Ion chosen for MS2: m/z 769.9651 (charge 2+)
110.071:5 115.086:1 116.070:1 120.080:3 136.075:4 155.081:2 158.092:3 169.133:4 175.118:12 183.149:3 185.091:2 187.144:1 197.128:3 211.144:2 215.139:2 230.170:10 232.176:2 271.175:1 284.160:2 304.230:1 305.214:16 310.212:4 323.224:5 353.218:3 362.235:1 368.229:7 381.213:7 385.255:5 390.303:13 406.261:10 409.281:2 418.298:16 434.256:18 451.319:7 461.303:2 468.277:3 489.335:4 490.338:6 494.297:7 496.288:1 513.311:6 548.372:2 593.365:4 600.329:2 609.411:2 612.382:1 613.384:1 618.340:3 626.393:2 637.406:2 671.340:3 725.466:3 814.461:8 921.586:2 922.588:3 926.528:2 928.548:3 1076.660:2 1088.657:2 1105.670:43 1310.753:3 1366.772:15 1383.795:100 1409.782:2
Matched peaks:
158.092,y1-NH3+
175.118,y1+
271.175,y2-NH3+
284.160,SPV internal
305.214,tag ion
310.212,PVL internal
368.229,y3-NH3+
381.213,PSPV internal
385.255,y3+
406.261,a1+
409.281,PVLV internal
434.256,b1+
494.297,PSPVL internal
496.288,y4-NH3+
513.311,y4+
593.365,PSPVLV internal
600.329,b3-H2O+
612.382,y5+
618.340,b3+
725.466,y6+
814.461,b5+
921.586,y8+
1105.670,y10+
Match: (+304.21)-EPSPVLVQPLR 99%
Formula: C64[13C]7H120N16[15N]2O19
Theoretical neutral mass: 1537.9153 Da
Error: +0.2 ppm
Protein match: La-related protein 4 (Larp4, Q8BWW4)
Organism: Mus musculus
Precursor neutral mass: 1537.916 Da

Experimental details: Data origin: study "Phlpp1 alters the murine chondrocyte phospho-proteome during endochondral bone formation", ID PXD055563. Taxonomy: Mus musculus. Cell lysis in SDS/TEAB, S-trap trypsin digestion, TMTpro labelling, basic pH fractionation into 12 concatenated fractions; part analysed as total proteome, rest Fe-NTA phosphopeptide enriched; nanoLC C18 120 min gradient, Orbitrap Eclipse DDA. Sample details: material: chondrocytes; extract: total protein (unenriched); fraction: 03. Proteolysis was carried out with trypsin.